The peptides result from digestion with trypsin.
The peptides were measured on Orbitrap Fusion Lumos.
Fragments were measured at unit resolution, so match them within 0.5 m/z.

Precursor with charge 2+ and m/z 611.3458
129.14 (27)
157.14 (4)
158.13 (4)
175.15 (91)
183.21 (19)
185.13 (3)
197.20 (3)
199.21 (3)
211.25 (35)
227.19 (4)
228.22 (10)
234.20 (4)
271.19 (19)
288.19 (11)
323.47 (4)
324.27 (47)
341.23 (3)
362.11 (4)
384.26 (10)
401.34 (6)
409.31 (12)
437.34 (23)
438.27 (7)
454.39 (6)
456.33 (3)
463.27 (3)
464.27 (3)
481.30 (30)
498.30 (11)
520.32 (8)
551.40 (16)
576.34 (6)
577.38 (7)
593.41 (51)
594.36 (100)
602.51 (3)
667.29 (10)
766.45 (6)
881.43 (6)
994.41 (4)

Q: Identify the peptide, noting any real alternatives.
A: KVLDVFGTGASK (firm, 99%)

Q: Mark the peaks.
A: {"y2 +SK": 234.20, "y4 +GA": 362.11, "y5 +T": 463.27, "y6 +G": 520.32, "y7 +F": 667.29, "y8 +V": 766.45, "y9 +D": 881.43, "y10 +L": 994.41, "b2 +KV": 228.22, "b3 +L": 341.23, "b4 +D": 456.33, "y1-H2O": 129.14, "y3-NH3": 288.19, "b2-NH3": 211.25, "b3-NH3": 324.27, "precursor-H2O^2": 602.51}